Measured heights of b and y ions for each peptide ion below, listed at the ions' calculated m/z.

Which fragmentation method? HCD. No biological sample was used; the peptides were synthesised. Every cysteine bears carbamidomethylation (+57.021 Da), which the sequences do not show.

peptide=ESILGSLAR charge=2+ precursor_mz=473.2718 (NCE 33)
503.2936[100] y_5; 616.3777[62] y_6; 175.1190[15] y_1; 729.4617[12] y_7; 446.2722[11] y_4; 217.0819[10] b_2;
330.1660[4] b_3; 359.2401[4] y_3; 246.1561[3] y_2; 816.4938[2] y_8

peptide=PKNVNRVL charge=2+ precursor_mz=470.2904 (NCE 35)
714.4257[100] y_6; 842.5207[27] y_7; 600.3828[19] y_5; 421.7640[18] y_7++; 226.1550[14] b_2; 501.3144[13] y_4;
132.1019[8] y_1; 340.1979[7] b_3; 355.2088[5] b_6++; 387.2714[2] y_3; 404.7430[2] b_7++

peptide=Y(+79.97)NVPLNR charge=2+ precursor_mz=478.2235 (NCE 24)
499.2987[100] y_4; 358.0799[48] b_2; 457.1483[22] b_3; 598.3671[10] y_5; 402.2459[4] y_3; 289.1619[3] y_2;
175.1190[2] y_1; 250.1530[2] y_4++; 299.6872[2] y_5++

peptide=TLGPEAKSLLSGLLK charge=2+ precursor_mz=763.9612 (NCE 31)
656.8954[100] y_13++; 628.3846[37] y_12++; 958.6295[25] y_9; 1312.7834[20] y_13; 1029.6666[16] y_10; 215.1390[12] b_2;
272.1605[7] b_3; 713.4374[7] y_14++; 1158.7092[6] y_11; 1255.7620[6] y_12; 147.1128[5] y_1; 498.2558[3] b_5;
569.2930[2] b_6; 515.3370[1] y_10++

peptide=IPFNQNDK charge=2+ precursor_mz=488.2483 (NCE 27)
431.7063[100] y_7++; 862.4053[24] y_7; 765.3526[18] y_6; 618.2842[9] y_5; 211.1441[4] b_2; 147.1128[2] y_1;
383.1799[1] y_6++; 504.2412[1] y_4

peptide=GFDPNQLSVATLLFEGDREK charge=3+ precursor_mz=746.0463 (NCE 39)
880.4159[100] y_7; 604.3049[62] y_5; 993.5000[62] y_8; 733.3475[51] y_6; 205.0972[44] b_2; 1278.6688[41] y_11;
432.2565[35] y_3; 1207.6317[32] y_10; 1464.7693[29] y_13; 1106.5841[25] y_9; 320.1241[15] b_3; 440.7116[12] y_7++;
732.8883[12] y_13++; 1377.7373[9] y_12; 639.8381[7] y_11++; 1577.8534[7] y_14; 547.2834[6] y_4; 147.1128[3] y_1;
367.1774[3] y_6++; 497.2536[3] y_8++; 689.3723[3] y_12++; 853.4596[3] y_15++; 276.1554[2] y_2; 302.6561[2] y_5++;
553.7957[2] y_9++

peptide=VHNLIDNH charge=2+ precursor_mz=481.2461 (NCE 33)
237.1346[100] b_2; 156.0768[63] y_1; 431.7119[58] y_7++; 725.3577[39] y_6; 270.1197[38] y_2; 385.1466[33] y_3;
351.1775[28] b_3; 498.2307[20] y_4; 611.3148[16] y_5; 464.2616[11] b_4; 692.3726[5] b_6; 577.3456[3] b_5;
806.4155[2] b_7; 862.4166[2] y_7

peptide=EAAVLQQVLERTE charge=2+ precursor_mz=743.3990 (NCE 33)
272.1241[100] b_3; 371.1925[72] b_4; 1002.5214[30] y_8; 405.2092[29] y_3; 1115.6055[27] y_9; 534.2518[20] y_4;
484.2766[19] b_5; 874.4629[18] y_7; 647.3359[17] y_5; 201.0870[16] b_2; 746.4043[14] y_6; 740.3937[6] b_7;
249.1081[5] y_2; 839.4622[5] b_8; 1081.5887[5] b_10

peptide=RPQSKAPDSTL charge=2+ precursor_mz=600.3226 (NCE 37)
668.3839[100] b_6; 880.4636[49] b_8; 440.7354[42] b_8++; 597.3467[41] b_5; 233.1496[29] y_2; 469.2518[22] b_4;
484.2514[20] b_9++; 532.2613[19] y_5; 534.7753[18] b_10++; 967.4955[15] b_9; 132.1019[10] y_1; 254.1611[9] b_2;
334.6956[9] b_6++; 382.2197[8] b_3; 765.4366[8] b_7; 383.2219[7] b_7++; 603.2985[6] y_6

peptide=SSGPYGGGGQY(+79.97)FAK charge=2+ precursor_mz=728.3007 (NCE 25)
641.2686[100] y_12++; 612.7579[77] y_11++; 964.3924[66] y_9; 907.3710[31] y_8; 850.3495[16] y_7; 1127.4558[16] y_10;
684.7847[9] y_13++; 793.3280[9] y_6; 492.2089[8] b_5; 218.1499[6] y_2; 564.2315[6] y_10++; 147.1128[5] y_1;
365.2183[5] y_3; 608.2480[4] y_4; 1224.5085[4] y_11; 1281.5300[4] y_12; 549.2303[3] b_6; 606.2518[3] b_7;
1238.4514[3] b_12; 1309.4885[3] b_13; 329.1456[2] b_4; 1091.3829[2] b_11; 175.0713[1] b_2; 232.0928[1] b_3;
663.2733[1] b_8; 736.3066[1] y_5

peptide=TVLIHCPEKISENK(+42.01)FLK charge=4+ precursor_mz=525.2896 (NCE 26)
633.3450[100] y_15+++; 557.9556[27] y_13+++; 666.3678[12] y_16+++; 201.1234[11] b_2; 836.4298[11] y_13++; 595.6503[10] y_14+++;
767.9003[9] y_12++; 687.8850[6] y_11++; 907.4883[5] y_7; 147.1128[2] y_1; 820.4564[2] y_6; 1020.5724[2] y_8;
510.7899[1] y_8++; 539.7893[1] b_9++; 892.9718[1] y_14++

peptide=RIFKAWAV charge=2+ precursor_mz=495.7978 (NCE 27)
437.2583[100] b_7++; 401.7398[70] b_6++; 616.3929[65] b_5; 545.3558[35] b_4; 802.4722[32] b_6; 189.1234[30] y_2;
417.2609[18] b_3; 375.2027[10] y_3; 118.0863[9] y_1; 873.5094[8] b_7; 270.1924[6] b_2; 308.7001[5] b_5++;
721.4032[2] y_6; 834.4872[2] y_7

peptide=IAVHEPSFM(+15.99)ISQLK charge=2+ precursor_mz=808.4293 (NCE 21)
550.2984[100] b_5; 1066.5602[100] y_9; 666.8345[75] y_11++; 716.3687[75] y_12++; 421.2558[25] b_4; 1195.6028[25] y_10